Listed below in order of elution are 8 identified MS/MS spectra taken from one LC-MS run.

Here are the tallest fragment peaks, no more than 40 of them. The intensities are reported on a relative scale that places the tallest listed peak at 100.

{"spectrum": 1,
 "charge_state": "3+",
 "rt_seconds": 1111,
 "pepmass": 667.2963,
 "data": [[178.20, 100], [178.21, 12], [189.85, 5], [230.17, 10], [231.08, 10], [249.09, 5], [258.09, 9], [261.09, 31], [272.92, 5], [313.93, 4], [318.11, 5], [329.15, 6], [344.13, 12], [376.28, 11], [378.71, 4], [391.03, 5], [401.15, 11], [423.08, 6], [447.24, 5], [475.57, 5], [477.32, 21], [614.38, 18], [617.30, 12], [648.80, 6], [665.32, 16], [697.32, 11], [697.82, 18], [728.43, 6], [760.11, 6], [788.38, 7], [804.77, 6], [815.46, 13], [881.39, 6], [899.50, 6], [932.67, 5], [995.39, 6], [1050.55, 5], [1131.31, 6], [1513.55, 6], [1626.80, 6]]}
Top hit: [+42.0106]-AM[+15.9949]TGSTPC[+57.0215]SSM[+15.9949]SNHTK[+229.1629]
Confidence: very high, 99%
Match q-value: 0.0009
Marked peaks:
m/z 230.17: cleaved tag
m/z 261.09: b2
m/z 344.13: b3-H2O
m/z 376.28: y1
m/z 401.15: b4-H2O
m/z 477.32: y2
m/z 614.38: y3
m/z 648.80: y9++
m/z 665.32: y10-CH4SO++
m/z 697.32: y10++
m/z 697.82: y10++ isotope
m/z 728.43: y4
m/z 815.46: y5

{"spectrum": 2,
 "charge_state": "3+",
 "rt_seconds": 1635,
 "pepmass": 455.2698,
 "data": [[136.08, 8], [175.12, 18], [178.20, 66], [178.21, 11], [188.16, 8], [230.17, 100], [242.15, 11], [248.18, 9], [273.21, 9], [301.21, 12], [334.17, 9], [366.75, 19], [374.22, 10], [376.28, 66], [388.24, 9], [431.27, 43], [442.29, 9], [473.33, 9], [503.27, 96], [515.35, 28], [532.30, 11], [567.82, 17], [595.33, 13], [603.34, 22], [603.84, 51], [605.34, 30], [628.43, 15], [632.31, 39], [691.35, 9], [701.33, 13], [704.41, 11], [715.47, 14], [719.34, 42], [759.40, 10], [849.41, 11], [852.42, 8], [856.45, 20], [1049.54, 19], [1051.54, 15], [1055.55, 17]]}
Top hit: [+229.1629]-ASDESLRK[+229.1629]
Confidence: very high, 99%
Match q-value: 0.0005
Marked peaks:
m/z 230.17: cleaved tag
m/z 273.21: a1
m/z 301.21: b1
m/z 366.75: y4++
m/z 376.28: y1
m/z 388.24: b2
m/z 431.27: y5++
m/z 503.27: b3
m/z 515.35: y2-NH3
m/z 532.30: y7++
m/z 628.43: y3-NH3
m/z 632.31: b4
m/z 691.35: a5
m/z 701.33: b5-H2O
m/z 715.47: y4-NH3
m/z 719.34: b5

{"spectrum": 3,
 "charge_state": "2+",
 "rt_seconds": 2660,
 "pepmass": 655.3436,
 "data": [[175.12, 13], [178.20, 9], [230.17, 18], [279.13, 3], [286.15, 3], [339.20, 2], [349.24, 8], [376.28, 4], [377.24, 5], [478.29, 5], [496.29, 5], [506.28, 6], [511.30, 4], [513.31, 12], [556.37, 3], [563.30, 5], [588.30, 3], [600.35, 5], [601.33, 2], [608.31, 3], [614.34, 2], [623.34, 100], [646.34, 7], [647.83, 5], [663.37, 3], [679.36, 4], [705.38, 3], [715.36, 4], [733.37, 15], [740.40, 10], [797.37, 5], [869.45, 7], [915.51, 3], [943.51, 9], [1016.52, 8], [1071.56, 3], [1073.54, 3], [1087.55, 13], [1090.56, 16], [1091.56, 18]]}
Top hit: [+229.1629]-FEGM[+15.9949]SPLQR
Confidence: very high, 99%
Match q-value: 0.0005
Marked peaks:
m/z 175.12: y1
m/z 230.17: cleaved tag
m/z 286.15: y2-NH3
m/z 339.20: int PLQ
m/z 349.24: a1
m/z 377.24: b1
m/z 478.29: a2
m/z 496.29: y4-NH3
m/z 506.28: b2
m/z 513.31: y4
m/z 563.30: b3
m/z 600.35: y5
m/z 623.34: p-CH4SO++
m/z 646.34: p-H2O++
m/z 733.37: b5-CH4SO
m/z 740.40: y7-CH4SO
m/z 797.37: b5
m/z 869.45: y8-CH4SO
m/z 943.51: b7-CH4SO
m/z 1071.56: b8-CH4SO

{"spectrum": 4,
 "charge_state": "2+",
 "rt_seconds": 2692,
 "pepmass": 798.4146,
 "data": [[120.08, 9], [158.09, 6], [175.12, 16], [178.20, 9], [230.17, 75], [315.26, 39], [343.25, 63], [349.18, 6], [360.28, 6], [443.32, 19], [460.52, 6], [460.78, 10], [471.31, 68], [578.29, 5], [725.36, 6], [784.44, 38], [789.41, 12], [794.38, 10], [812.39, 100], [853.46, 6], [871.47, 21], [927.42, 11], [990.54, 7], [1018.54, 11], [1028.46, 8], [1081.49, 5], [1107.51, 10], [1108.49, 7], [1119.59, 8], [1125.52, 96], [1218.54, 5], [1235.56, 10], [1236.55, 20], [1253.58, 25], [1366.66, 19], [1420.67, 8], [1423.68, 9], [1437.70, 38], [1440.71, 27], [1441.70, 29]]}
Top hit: [+229.1629]-LQPTDSFTQSSR
Confidence: very high, 99%
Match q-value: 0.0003
Marked peaks:
m/z 120.08: immonium F
m/z 158.09: y1-NH3
m/z 175.12: y1
m/z 230.17: cleaved tag
m/z 315.26: a1
m/z 343.25: b1
m/z 349.18: y3
m/z 443.32: a2
m/z 471.31: b2
m/z 578.29: y5
m/z 725.36: y6
m/z 784.44: b5
m/z 789.41: p-H2O++
m/z 794.38: y7-H2O
m/z 812.39: y7
m/z 853.46: b6-H2O
m/z 871.47: b6
m/z 927.42: y8
m/z 990.54: a7
m/z 1018.54: b7
m/z 1028.46: y9
m/z 1107.51: y10-H2O
m/z 1108.49: y10-NH3
m/z 1119.59: b8
m/z 1125.52: y10
m/z 1235.56: y11-H2O
m/z 1236.55: y11-NH3
m/z 1253.58: y11

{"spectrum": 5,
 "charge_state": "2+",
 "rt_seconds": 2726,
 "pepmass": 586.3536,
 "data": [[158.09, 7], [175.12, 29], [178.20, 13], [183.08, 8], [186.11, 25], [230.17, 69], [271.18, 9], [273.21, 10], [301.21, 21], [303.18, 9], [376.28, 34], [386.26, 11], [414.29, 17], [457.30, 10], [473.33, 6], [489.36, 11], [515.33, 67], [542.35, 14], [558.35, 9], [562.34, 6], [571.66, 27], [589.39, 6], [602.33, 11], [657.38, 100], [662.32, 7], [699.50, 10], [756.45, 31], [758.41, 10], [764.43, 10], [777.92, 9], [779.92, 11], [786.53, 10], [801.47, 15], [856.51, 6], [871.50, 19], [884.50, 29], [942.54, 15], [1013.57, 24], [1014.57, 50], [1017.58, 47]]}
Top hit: [+229.1629]-ALQDVQIR
Confidence: very high, 99%
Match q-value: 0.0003
Marked peaks:
m/z 158.09: y1-NH3
m/z 175.12: y1
m/z 230.17: cleaved tag
m/z 271.18: y2-NH3
m/z 273.21: a1
m/z 301.21: b1
m/z 414.29: b2
m/z 515.33: y4
m/z 542.35: b3
m/z 657.38: b4
m/z 756.45: b5
m/z 758.41: y6
m/z 856.51: a6
m/z 871.50: y7
m/z 884.50: b6

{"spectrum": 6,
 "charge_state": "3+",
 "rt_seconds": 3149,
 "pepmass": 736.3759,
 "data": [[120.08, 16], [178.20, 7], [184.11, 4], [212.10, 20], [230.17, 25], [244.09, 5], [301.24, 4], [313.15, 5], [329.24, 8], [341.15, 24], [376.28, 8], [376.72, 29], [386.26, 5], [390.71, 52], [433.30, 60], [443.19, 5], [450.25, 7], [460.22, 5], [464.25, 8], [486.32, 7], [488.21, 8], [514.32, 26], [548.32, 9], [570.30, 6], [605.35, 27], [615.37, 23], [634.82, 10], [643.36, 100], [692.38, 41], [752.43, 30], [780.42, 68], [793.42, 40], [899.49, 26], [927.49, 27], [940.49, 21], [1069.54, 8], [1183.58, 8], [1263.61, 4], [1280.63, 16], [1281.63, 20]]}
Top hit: [+229.1629]-VGQEHFPNEFTSGDGK[+229.1629]
Confidence: very high, 99%
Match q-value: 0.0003
Marked peaks:
m/z 120.08: immonium F
m/z 184.11: int PN-CO
m/z 212.10: int PN
m/z 230.17: cleaved tag
m/z 244.09: int NE
m/z 301.24: a1
m/z 329.24: b1
m/z 341.15: int PNE
m/z 376.28: y1
m/z 386.26: b2
m/z 390.71: b5++
m/z 433.30: y2
m/z 464.25: b6++
m/z 486.32: a3
m/z 488.21: int FPNE
m/z 514.32: b3
m/z 548.32: y3
m/z 605.35: y4
m/z 615.37: a4
m/z 643.36: b4
m/z 692.38: y5
m/z 752.43: a5
m/z 780.42: b5
m/z 793.42: y6
m/z 899.49: a6
m/z 927.49: b6
m/z 940.49: y7
m/z 1069.54: y8
m/z 1183.58: y9
m/z 1263.61: y10-NH3
m/z 1280.63: y10
m/z 1281.63: y10 isotope

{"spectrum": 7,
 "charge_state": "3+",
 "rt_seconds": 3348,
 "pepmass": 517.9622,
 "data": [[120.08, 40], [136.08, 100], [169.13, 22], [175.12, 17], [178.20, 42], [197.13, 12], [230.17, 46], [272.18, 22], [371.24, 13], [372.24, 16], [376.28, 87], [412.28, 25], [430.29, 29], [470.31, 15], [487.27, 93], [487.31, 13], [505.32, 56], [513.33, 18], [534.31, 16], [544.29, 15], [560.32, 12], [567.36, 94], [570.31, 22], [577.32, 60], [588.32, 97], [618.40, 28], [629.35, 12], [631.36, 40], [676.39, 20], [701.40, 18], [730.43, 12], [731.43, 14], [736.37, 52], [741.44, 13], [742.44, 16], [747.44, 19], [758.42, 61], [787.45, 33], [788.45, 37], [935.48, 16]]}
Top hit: [+229.1629]-ISM[+15.9949]VEELEK[+229.1629]
Confidence: very high, 99%
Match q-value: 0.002
Marked peaks:
m/z 230.17: cleaved tag
m/z 376.28: y1
m/z 412.28: b2-H2O
m/z 430.29: b2
m/z 487.31: y2-H2O
m/z 505.32: y2
m/z 577.32: b3
m/z 618.40: y3
m/z 676.39: b4
m/z 741.44: b5-CH4SO
m/z 747.44: y4
Another precursor seems to contribute: [+229.1629]-AADTIGYPVM[+15.9949]IR, charge 3, m/z 517.95; its peaks: y1 175.12, b2 372.24, b3 487.27, y4 534.31, b4 588.32, y5 631.36, b5 701.40, b6 758.42

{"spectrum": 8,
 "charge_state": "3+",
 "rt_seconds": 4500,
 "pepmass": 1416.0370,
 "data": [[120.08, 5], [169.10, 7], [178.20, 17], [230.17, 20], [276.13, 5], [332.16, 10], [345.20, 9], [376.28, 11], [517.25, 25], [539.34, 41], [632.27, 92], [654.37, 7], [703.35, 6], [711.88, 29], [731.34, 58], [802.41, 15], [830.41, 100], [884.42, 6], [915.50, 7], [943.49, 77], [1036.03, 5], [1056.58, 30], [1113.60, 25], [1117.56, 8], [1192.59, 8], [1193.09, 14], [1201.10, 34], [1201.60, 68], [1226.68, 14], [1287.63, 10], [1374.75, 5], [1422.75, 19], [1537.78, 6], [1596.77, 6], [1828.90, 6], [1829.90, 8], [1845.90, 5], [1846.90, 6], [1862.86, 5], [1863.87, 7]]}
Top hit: [+229.1629]-DGDDVVIIGLFQGDGDPAYLQYQDAANNLREDYK[+229.1629]
Confidence: high, 90%
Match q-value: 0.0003
Marked peaks:
m/z 120.08: immonium F
m/z 169.10: int PA
m/z 230.17: cleaved tag
m/z 276.13: int FQ
m/z 332.16: int PAY
m/z 345.20: b1
m/z 376.28: y1
m/z 517.25: b3
m/z 539.34: y2
m/z 632.27: b4
m/z 654.37: y3
m/z 703.35: a5
m/z 711.88: y10++
m/z 731.34: b5
m/z 802.41: a6
m/z 830.41: b6
m/z 915.50: a7
m/z 943.49: b7
m/z 1056.58: b8
m/z 1113.60: b9
m/z 1192.59: y18-NH3++
m/z 1193.09: y18-NH3++ isotope
m/z 1201.10: y18++
m/z 1201.60: y18++ isotope
m/z 1226.68: b10
m/z 1422.75: y10
m/z 1537.78: y11
m/z 1828.90: y13
m/z 1829.90: y13 isotope
m/z 1845.90: b16
m/z 1846.90: b16 isotope

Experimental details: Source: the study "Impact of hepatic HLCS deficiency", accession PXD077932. Organism: Mus musculus. Experimental condition: run type: fraction series; material: liver; genotype: Hlcs floxed; time: 24 h fasted; tmt mix: eGFP-injected control and iCre-injected Hlcs liver knockout; fraction: 14. The proteins had been digested by trypsin. Fragmentation was carried out by HCD, with Orbitrap Fusion Lumos as the instrument.